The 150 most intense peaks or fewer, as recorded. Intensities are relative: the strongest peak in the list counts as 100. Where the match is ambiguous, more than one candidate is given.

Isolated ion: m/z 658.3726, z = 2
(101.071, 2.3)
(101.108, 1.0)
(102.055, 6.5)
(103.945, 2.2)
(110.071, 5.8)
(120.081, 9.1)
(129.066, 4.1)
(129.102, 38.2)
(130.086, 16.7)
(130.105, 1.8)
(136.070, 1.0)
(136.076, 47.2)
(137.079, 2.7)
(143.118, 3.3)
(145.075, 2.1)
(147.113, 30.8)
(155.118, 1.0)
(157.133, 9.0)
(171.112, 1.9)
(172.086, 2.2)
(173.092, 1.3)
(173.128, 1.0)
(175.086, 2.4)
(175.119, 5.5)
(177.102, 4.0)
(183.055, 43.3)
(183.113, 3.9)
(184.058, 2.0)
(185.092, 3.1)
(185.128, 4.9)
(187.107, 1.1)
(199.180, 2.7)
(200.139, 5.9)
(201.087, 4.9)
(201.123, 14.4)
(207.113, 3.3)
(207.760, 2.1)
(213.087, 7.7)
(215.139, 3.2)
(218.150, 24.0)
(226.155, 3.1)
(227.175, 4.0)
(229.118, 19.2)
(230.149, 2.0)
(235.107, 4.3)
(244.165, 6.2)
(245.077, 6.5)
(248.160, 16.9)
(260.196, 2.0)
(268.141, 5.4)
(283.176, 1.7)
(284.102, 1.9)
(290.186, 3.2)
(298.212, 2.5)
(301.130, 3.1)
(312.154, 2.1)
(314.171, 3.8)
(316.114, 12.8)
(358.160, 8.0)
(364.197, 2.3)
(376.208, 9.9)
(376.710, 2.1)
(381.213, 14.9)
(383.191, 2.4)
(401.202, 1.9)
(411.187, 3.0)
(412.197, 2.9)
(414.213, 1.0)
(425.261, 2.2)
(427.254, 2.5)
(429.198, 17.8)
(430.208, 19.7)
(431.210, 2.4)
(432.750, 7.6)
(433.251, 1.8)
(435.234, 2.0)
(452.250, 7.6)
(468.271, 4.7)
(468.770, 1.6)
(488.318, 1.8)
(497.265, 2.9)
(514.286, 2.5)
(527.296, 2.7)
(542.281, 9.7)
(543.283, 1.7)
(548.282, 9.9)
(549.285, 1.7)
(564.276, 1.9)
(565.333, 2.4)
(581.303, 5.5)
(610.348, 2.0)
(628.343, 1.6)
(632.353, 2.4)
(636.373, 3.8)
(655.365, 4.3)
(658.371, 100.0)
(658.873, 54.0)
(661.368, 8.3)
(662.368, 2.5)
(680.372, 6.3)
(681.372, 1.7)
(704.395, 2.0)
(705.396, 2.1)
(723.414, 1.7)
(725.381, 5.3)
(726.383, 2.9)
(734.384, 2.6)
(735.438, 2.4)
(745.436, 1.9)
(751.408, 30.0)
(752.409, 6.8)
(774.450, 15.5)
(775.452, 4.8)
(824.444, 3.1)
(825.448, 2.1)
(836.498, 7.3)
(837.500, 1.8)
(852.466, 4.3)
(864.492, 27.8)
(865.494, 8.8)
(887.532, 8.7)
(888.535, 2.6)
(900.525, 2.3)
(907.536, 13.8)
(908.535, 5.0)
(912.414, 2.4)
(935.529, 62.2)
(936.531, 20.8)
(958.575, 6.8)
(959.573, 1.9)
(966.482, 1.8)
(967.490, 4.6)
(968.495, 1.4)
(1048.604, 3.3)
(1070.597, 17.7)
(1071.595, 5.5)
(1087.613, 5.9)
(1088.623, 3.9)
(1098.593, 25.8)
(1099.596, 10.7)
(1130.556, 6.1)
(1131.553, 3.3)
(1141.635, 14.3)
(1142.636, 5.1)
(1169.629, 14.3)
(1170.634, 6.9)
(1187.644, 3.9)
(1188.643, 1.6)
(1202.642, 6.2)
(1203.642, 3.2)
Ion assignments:
147.113 y1
218.150 y2
381.213 y3
452.250 y4
565.333 y5
636.373 y6
735.438 y7
1048.604 y10
268.141 b2
581.303 b5
680.372 b6
751.408 b7
376.208 b7++
864.492 b8
432.750 b8++
935.529 b9
468.271 b9++
1098.593 b10
1169.629 b11
129.102 y1-H2O
130.086 y1-NH3
200.139 y2-H2O
201.123 y2-NH3
364.197 b3-NH3
435.234 b4-NH3
564.276 b5-NH3
734.384 b7-NH3
723.414 a7
836.498 a8
907.536 a9
1070.597 a10
1141.635 a11
658.371 precursor++
143.118 int(VA-CO)
157.133 int(LA-CO)
171.112 int(VA)
173.092 int(AE-CO)
185.128 int(LA)
201.087 int(AE)
207.113 int(AY-CO)
229.118 int(EV)
235.107 int(AY)
314.171 int(LAE)
101.071 imm. Q
101.108 imm. K
102.055 imm. E
136.076 imm. Y
130.105 y1-H2O M+1
137.079 imm. Y M+1
376.710 b7++ M+1
433.251 b8++ M+1
468.770 b9++ M+1
658.873 precursor++ M+1
681.372 b6 M+1
752.409 b7 M+1
837.500 a8 M+1
865.494 b8 M+1
908.535 a9 M+1
936.531 b9 M+1
1071.595 a10 M+1
1099.596 b10 M+1
1142.636 a11 M+1
1170.634 b11 M+1
Possible peptides:
1) (-17.03)-QRLAEVALAYAK, very strong
PTMs: cyclisation to pyroglutamate on the N-terminus | Molecular formula: C60H98N16O17 | Theoretical neutral mass: 1314.7296 Da | Mass error: +0.8 ppm | Protein: Delta-aminolevulinic acid dehydratase (ALAD, P13716) | Location: 148-159 | Stretches of unproven order: Q1-R2, L3-E5

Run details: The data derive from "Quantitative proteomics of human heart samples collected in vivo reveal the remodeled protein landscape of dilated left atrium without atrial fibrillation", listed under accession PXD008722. Species sampled: Homo sapiens. Experimental condition: material: right atrium biopsy; clinical group: mitral valve regurgitation; fraction: 1. Digested with trypsin. Tandem mass spectra were obtained on Q Exactive by means of HCD fragmentation.